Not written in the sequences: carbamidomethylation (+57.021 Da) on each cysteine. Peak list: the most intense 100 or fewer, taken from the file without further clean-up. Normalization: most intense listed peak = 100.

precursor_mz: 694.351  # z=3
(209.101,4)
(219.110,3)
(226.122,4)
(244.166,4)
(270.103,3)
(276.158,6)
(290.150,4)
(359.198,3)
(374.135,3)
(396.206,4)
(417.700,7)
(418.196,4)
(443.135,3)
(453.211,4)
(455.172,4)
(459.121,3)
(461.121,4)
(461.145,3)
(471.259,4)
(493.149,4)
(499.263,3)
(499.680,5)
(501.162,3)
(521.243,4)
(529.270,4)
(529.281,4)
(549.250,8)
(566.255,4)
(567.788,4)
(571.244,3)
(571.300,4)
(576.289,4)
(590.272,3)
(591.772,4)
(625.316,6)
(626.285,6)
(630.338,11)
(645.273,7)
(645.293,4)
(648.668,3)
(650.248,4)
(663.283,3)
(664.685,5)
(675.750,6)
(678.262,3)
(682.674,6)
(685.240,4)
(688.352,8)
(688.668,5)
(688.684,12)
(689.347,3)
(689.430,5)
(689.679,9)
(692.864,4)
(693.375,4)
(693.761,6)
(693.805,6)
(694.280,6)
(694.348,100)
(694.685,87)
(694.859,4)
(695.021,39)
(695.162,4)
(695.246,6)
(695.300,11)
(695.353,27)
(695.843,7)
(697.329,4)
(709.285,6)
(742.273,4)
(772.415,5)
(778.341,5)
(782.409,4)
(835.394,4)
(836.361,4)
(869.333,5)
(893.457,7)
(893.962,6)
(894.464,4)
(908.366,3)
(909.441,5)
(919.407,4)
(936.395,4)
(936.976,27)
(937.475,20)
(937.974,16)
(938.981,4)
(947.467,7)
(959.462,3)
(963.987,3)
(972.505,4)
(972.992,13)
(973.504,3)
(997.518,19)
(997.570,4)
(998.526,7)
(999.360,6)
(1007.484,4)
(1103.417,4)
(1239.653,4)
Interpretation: HASGGSTVHIHPQAAPVVCR [fairly high, 90%]
Formula: C88H141N31O26S
Intensity explained: 52%
Bonds covered: 9 of 19
Precursor neutral mass: 2080.031 Da
Order not shown by the fragments: G4-V8, P12-Q13, P16-R20
Peak labels:
- 694.348: precursor(3+)
- 694.685: precursor(3+) M+1
- 695.021: precursor(3+) M+2
- 936.976: y18(2+)
- 937.475: y18(2+) M+1
- 997.518: y9
- 937.974: y18(2+) M+2
- 688.684: precursor-NH3(3+)
- 630.338: y5
- 688.352: precursor-H2O(3+)
- 998.526: y9 M+1
- 947.467: b10
- 893.457: y17(2+)
- 417.700: b9(2+)
- 893.962: y17(2+) M+1
- 772.415: y7
- 894.464: y17(2+) M+2
- 972.505: y19(2+)
- 209.101: b2
- 567.788: y10(2+)
- 697.329: b8
- 963.987: y19-NH3(2+)
- 499.263: y9(2+)
- 648.668: y19(3+)

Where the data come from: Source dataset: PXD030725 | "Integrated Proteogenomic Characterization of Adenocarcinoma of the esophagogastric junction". The analysed material came from Homo sapiens. Experimental condition: material: esophagogastric junction tissue. Enzyme used for proteolysis: trypsin. Recorded on autoflex.